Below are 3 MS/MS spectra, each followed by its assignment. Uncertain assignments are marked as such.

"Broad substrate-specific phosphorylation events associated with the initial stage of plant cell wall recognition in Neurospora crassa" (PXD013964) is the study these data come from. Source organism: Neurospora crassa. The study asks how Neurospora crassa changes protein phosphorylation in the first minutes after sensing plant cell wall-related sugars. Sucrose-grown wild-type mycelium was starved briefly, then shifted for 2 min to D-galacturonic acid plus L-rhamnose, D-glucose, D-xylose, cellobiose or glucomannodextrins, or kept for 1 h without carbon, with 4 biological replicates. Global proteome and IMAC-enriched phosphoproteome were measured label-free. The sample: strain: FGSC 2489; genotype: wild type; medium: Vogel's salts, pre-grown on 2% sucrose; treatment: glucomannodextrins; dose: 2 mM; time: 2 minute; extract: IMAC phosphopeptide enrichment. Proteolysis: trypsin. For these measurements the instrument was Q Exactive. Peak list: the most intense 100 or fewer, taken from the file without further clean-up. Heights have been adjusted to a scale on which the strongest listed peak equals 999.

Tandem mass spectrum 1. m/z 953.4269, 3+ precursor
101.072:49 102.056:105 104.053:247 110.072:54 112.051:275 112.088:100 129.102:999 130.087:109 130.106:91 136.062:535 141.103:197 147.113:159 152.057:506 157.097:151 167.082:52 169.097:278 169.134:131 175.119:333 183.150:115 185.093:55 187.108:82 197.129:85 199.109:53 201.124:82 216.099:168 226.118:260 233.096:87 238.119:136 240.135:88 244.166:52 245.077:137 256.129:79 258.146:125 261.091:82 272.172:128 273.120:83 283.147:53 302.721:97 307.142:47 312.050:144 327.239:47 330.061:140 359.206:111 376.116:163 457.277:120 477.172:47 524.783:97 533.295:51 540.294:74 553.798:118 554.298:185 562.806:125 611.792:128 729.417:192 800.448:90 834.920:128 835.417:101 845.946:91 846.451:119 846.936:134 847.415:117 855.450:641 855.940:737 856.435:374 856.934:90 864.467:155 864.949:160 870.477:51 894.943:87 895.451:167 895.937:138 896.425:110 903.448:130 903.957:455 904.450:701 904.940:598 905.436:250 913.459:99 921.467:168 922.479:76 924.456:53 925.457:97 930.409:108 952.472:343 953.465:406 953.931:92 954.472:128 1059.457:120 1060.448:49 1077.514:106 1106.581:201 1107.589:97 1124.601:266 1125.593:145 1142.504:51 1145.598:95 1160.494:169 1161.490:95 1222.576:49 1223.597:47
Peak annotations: 129.102 is y1-H2O, 1124.601 is y11-H3PO4, 104.053 is M immonium, 729.417 is y6, 1160.494 is b10, 147.113 is y1, 611.792 is y11^2, 258.146 is y2-H2O, 562.806 is y11-H3PO4^2, 1059.457 is b9, 130.087 is y1-NH3, 930.409 is b8, 102.056 is E immonium, 1161.490 is b10 iso1, 130.106 is y1-H2O iso1, 800.448 is y7, 533.295 is y4, 1142.504 is b10-H2O, 1222.576 is y11, 327.239 is b3
Top hit: KVVEDDEDETMEDVPASS(ph)APVKEEK selected as M+2 - weak, 50%; or KVVEDDEDETMEDVPAS(ph)SAPVKEEK selected as M+2 - weak, 40%
The site of the modification is ambiguous.

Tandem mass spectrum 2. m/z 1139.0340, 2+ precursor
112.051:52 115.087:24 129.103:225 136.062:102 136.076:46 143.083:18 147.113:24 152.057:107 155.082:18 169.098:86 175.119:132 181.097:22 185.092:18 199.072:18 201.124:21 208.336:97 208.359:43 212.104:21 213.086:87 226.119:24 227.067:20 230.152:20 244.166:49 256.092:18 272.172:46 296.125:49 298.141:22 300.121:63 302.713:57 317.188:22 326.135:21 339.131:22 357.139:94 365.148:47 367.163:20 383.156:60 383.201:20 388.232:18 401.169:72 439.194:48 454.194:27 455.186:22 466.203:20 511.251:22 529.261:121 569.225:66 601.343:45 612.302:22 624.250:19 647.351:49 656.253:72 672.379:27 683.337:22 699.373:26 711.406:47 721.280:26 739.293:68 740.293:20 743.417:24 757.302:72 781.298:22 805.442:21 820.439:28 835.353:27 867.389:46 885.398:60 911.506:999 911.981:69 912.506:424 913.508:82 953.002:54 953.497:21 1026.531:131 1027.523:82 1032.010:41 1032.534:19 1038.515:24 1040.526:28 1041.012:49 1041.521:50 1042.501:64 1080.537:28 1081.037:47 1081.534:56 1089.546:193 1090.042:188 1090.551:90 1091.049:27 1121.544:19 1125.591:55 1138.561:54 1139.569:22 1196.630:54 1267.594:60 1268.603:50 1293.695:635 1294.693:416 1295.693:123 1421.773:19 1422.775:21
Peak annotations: 911.506 is y11, 1293.695 is y15, 912.506 is y11 iso1, 1294.693 is y15 iso1, 1089.546 is precursor-H3PO4^2, 1090.042 is precursor-H3PO4^2 iso1, 175.119 is y1, 1026.531 is y12, 1295.693 is y15 iso2, 529.261 is internal PDSTK, 357.139 is b4-H3PO4, 1090.551 is precursor-H3PO4^2 iso2, 213.086 is internal PD, 169.098 is internal PA, 913.508 is y11 iso2, 656.253 is b7-H3PO4, 757.302 is b8-H3PO4, 401.169 is internal PDST, 569.225 is b6-H3PO4, 300.121 is internal PDS, 1267.594 is b13-H3PO4, 885.398 is b9-H3PO4, 1081.534 is y23^2 iso1, 1125.591 is y13, 1196.630 is y14, 953.002 is y21-H3PO4^2, 1268.603 is b13-H3PO4 iso1, 647.351 is y15^2, 711.406 is y16^2, 1081.037 is y23^2, 601.343 is y7, 1091.049 is precursor-H3PO4^2 iso3, 454.194 is b5-H3PO4, 672.379 is y8, 115.087 is internal AA-CO, 743.417 is y9, 317.188 is y3, 805.442 is y18^2, 1422.775 is y16 iso1, 953.497 is y21-H3PO4^2 iso1, 230.152 is internal TK, 1421.773 is y16, 185.092 is internal PD-CO, 143.083 is internal AA, 256.092 is b3-H2O, 388.232 is y4
Top hit: DSAT(ph)PDSTKPAVDPAAAAAAAAAR selected as M+1 - moderate, 70%; or DSATPDS(ph)TKPAVDPAAAAAAAAAR selected as M+1 - very weak, 20%
The site of the modification is ambiguous.

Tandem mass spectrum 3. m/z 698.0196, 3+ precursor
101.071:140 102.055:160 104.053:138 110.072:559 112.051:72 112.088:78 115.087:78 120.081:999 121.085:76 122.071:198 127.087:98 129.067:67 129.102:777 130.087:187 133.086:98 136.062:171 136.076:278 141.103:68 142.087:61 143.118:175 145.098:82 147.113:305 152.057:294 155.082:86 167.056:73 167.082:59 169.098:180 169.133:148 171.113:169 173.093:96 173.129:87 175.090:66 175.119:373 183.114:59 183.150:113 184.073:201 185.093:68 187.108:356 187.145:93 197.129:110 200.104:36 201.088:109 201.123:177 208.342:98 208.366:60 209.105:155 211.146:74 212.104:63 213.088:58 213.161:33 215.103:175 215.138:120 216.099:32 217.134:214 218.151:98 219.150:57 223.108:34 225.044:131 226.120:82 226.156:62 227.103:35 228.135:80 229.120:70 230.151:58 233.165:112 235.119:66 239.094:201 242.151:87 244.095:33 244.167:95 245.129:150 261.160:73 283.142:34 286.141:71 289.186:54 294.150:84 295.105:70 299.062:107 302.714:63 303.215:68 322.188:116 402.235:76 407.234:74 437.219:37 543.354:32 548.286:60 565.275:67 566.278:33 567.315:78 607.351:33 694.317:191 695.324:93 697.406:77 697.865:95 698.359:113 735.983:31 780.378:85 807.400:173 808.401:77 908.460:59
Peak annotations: 120.081 is F immonium, 129.102 is y1-H2O, 110.072 is H immonium, 147.113 is y1, 694.317 is b6, 130.087 is y1-NH3, 807.400 is b7, 102.055 is E immonium, 209.105 is b2, 101.071 is Q immonium, 104.053 is M immonium, 322.188 is b3, 695.324 is b6 iso1, 294.150 is y2, 808.401 is b7 iso1, 121.085 is F immonium iso1, 407.234 is y3, 565.275 is b5, 230.151 is y2-CH4SO, 437.219 is b4, 283.142 is b5^2, 566.278 is b5 iso1, 607.351 is y5, 543.354 is y5-CH4SO
Top hit: AHIDQELPFMATESILM(ox)K selected as M+2 - strong, 90%